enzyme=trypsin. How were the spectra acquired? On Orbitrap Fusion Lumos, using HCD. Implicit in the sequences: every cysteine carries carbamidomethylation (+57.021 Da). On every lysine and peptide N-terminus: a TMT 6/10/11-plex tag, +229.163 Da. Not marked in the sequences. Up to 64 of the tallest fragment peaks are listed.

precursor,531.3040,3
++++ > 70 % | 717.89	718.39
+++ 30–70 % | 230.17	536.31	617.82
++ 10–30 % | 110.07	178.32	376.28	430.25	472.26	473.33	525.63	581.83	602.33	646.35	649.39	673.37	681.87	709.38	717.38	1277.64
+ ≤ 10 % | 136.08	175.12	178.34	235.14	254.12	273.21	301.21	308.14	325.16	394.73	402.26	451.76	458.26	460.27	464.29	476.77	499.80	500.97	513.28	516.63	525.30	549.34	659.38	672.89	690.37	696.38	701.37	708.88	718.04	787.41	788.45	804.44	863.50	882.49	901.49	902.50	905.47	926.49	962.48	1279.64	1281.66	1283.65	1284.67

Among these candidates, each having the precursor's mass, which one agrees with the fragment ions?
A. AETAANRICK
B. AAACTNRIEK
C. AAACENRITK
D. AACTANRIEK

AETAANRICK, candidate A. Count of matched b and y ions: 12 for A, 3 for B, 3 for C and 3 for D.

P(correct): 0.99
What each peak is: y1 376.28, y2 536.31, y3 649.39, y5^2 460.27, y8^2 581.83, y9^2 646.35, b1 301.21, b2 430.25, b4 602.33, b5 673.37, b6 787.41, b7^2 472.26, y4-17^2 394.73, y5-17 902.50, y5-17^2 451.76, b3-18 513.28, b7-17 926.49, a1 273.21, a2 402.26, precursor-18^3 525.30, precursor-17^3 525.63, intact tag 230.17